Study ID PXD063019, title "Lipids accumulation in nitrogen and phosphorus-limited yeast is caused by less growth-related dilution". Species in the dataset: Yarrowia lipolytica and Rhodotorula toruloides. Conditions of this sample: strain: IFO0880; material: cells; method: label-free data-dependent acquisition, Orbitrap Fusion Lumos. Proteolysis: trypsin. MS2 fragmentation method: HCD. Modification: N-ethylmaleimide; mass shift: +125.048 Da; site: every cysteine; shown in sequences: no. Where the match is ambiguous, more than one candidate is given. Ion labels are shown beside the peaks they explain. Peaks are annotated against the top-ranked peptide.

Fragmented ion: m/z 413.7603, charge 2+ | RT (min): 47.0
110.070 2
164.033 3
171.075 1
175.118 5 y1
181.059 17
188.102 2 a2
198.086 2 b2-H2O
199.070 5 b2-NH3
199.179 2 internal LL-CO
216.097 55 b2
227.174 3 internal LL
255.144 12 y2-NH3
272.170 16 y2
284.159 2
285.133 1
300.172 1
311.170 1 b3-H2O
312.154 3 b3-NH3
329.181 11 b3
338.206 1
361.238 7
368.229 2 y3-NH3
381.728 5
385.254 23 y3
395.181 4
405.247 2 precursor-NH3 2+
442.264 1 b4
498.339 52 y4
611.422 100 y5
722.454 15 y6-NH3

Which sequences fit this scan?
#1 SQLLLPR (0.98)

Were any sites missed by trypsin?
No.

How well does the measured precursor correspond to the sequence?
theoretical_mz=413.7609; error=-1.4 ppm.

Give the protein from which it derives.
RHTO0S07e09098g1_1 (RHTO0S_07e09098g, A0A061AZT4, Rhodotorula toruloides), residues 310 to 316 (not unique: other genes encoding it, 6).